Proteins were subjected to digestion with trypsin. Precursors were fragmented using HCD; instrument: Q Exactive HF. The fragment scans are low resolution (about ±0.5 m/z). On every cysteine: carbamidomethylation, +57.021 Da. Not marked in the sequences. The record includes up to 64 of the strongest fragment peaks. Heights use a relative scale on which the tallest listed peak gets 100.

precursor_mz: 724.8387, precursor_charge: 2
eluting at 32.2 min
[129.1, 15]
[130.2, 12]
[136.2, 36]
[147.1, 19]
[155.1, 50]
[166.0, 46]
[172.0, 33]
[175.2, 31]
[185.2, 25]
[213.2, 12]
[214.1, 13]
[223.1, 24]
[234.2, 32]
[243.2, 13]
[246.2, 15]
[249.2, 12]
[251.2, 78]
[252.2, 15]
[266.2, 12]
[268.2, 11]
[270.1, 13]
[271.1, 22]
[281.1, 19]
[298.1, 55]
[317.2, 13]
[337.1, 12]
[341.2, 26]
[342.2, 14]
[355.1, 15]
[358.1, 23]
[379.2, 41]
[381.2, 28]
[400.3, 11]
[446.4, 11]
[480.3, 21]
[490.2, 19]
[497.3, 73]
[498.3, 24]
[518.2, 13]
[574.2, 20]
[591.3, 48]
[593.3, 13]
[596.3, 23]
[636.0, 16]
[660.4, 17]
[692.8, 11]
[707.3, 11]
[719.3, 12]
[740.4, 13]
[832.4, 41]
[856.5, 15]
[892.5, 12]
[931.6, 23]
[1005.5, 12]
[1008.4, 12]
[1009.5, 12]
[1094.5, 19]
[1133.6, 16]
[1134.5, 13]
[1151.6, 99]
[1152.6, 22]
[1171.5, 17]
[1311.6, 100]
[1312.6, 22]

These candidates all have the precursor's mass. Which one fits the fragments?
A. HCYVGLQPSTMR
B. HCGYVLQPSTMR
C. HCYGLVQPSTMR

B. Matched b and y ions: 7 for A, 11 for B and 8 for C.

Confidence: confident, 99%
Assignments:
* 136.2 = Imm-Y
* 175.2 = y1
* 270.1 = a2
* 298.1 = b2
* 337.1 = b3-H2O
* 355.1 = b3
* 490.2 = a4
* 518.2 = b4
* 591.3 = y5
* 719.3 = y6
* 832.4 = y7
* 931.6 = y8
* 1094.5 = y9
* 1133.6 = y10-H2O
* 1134.5 = y10-H2O 13C
* 1151.6 = y10
* 1152.6 = y10 13C
* 1311.6 = y11
* 1312.6 = y11 13C